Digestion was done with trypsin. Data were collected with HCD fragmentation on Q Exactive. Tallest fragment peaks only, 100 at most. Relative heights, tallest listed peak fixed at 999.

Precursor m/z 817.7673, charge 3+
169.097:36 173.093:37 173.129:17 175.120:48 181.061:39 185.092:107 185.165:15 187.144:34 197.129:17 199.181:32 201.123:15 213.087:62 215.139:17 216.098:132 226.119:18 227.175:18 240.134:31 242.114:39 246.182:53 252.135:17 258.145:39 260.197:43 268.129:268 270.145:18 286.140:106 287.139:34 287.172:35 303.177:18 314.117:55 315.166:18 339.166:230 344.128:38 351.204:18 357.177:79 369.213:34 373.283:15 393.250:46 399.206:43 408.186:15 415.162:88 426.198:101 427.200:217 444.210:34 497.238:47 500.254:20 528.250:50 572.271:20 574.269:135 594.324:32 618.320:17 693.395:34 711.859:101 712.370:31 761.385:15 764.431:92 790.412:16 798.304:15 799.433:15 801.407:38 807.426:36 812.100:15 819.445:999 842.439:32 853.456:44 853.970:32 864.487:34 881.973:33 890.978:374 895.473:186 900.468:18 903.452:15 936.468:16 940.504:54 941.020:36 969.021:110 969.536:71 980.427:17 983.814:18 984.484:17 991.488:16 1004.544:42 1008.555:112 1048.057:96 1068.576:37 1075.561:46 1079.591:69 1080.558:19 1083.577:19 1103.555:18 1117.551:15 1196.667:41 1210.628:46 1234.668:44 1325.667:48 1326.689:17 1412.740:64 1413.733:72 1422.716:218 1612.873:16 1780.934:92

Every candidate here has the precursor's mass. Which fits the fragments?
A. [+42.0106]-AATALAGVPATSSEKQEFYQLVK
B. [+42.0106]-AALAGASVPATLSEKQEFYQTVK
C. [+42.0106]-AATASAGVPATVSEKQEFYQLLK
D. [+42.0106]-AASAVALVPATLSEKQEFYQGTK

C, i.e. [+42.0106]-AATASAGVPATVSEKQEFYQLLK. The b and y ion matches total 7 for A, 4 for B, 19 for C and 1 for D.

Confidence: secure
Identified fragments: 260.197 y2; 373.283 y3; 187.144 y3++; 940.504 y7; 1068.576 y8; 1196.667 y9; 1412.740 y11; 1612.873 y13; 1780.934 y15; 890.978 y15++; 969.021 y17++; 1004.544 y18++; 1048.057 y19++; 1083.577 y20++; 185.092 b2; 286.140 b3; 357.177 b4; 444.210 b5; 572.271 b7; 881.973 y15-H2O++; 268.129 b3-H2O; 339.166 b4-H2O; 426.198 b5-H2O; 497.238 b6-H2O; 258.145 a3; 216.098 int SAG; 252.135 int PAT-H2O; 270.145 int PAT; 315.166 int SAGV; 369.213 int VPAT; 1413.733 y11 M+1